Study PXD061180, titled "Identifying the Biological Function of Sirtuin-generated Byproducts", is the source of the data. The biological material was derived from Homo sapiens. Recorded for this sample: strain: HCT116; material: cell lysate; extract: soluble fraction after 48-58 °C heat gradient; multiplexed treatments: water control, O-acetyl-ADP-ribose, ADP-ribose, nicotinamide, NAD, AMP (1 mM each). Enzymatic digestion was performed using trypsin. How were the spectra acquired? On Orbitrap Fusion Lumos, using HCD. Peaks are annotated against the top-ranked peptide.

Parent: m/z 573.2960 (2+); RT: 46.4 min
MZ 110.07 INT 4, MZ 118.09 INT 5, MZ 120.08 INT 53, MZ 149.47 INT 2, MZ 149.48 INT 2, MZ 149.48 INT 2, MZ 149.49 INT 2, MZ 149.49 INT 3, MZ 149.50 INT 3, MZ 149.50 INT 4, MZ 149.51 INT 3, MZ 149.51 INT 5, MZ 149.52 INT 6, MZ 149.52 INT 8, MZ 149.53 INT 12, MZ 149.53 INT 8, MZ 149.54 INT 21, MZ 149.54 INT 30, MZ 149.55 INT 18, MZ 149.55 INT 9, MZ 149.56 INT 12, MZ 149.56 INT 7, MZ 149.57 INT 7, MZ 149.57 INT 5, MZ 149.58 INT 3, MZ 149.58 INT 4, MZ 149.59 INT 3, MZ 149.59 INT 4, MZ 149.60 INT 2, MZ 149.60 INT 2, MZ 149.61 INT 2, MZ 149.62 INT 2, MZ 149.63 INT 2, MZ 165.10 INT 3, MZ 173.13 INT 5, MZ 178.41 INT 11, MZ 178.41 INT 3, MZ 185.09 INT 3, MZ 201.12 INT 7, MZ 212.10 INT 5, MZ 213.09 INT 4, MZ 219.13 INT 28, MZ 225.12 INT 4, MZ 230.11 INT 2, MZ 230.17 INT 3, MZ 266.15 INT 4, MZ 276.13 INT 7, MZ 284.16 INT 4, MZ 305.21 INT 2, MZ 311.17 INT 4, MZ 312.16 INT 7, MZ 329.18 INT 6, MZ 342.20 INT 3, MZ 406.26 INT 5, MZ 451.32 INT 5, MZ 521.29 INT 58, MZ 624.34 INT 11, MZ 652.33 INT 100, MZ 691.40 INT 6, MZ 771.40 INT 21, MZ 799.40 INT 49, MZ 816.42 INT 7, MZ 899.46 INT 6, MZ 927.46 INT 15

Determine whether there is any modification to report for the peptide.
Yes. The peptide carries the following: a TMTpro tag on the N-terminus.

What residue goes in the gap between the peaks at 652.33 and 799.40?
Between the peaks lies a gap of 147.07, matching phenylalanine (F), for which the residue mass is 147.07.

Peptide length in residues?
Peptide length = 7 residues.

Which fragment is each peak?
118.09 is y1 | 120.08 is imm(F) | 201.12 is y2-H2O | 212.10 is QT-H2O internal | 219.13 is y2 | 230.11 is QT internal | 276.13 is FQ internal | 305.21 is whole tag | 329.18 is y3-H2O | 406.26 is b1 | 521.29 is b2 | 624.34 is a3 | 652.33 is b3 | 771.40 is a4 | 799.40 is b4 | 899.46 is a5 | 927.46 is b5

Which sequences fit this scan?
(tmtpro)-TDMFQTV - 98%

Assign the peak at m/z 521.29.
Peak at m/z 521.29, assigned b2: the first 2 residues (TD), charge 1+.

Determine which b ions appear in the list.
b1, b2, b3, b4 and b5.